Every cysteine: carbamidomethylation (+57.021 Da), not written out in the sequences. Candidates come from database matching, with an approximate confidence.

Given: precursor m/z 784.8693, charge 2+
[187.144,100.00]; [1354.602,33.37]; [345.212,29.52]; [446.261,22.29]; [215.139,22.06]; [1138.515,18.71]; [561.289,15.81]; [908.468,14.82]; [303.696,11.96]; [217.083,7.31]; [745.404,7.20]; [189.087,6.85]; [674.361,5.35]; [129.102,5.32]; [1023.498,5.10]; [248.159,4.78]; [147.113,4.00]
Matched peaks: {"147.113": "y1 +K", "248.159": "y2 +T", "345.212": "y3 +P", "446.261": "y4 +T", "561.289": "y5 +D", "674.361": "y6 +I", "745.404": "y7 +A", "908.468": "y8 +Y", "1023.498": "y9 +D", "1138.515": "y10 +D", "1354.602": "y12 +SE", "215.139": "b2 +TL", "129.102": "y1-H2O", "187.144": "a2", "189.087": "internal SE-CO", "217.083": "internal SE"}
Candidates:
#1 TLSEDDYAIDTPTK (prob. 99%)
PTMs: none; Molecular formula: C67H105N15O28; Monoisotopic mass: 1567.7253 Da; Precursor mass error: -0.8 ppm; Taxon: Streptococcus mutans; Residues whose order the peaks leave open: T1-L2, S3-E4

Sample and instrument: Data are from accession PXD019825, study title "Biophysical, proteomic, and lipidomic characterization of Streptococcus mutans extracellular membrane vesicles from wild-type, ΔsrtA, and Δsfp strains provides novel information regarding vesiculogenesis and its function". The sample was sourced from Streptococcus mutans serotype C. Sample conditions: material: cytoplasmic membrane; medium: Terleckyj defined medium; genotype: srtA deletion. The enzyme used for digestion was trypsin. The experiment used Q Exactive HF as its mass spectrometer.